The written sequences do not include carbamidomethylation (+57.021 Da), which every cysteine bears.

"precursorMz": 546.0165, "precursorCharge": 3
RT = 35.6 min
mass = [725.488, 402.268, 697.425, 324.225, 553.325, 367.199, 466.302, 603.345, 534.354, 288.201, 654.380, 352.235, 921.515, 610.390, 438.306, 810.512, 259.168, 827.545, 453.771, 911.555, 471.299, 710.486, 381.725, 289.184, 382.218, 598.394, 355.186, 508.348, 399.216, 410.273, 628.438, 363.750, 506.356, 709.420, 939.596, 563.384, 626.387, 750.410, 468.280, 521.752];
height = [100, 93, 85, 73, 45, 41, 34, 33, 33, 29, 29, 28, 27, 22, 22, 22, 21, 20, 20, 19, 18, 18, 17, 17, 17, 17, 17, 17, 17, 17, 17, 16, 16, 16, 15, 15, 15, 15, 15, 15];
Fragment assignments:
  289.184 y3+
  324.225 int(PLI)
  402.268 y4+
  410.273 b4+
  508.348 int(PLILA)
  610.390 b6+
  628.438 y6+
  697.425 b7+
  725.488 y7+
  810.512 b8+
  911.555 b9+
Assignment: LAKPLSSLTPLILAAK (prob. 80%); or LAKPLSSLTPLIIAAK (prob. 15%)
The I/L forms fit the peaks equally well.

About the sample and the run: Sample organism: Mus musculus. Sample conditions: material: spleen macrophages; health: beta-thalassemia; genotype: Hbbth3/+ (heterozygous beta1/beta2 globin deletion). Proteins were cut into peptides with trypsin. Run on timsTOF Pro 2.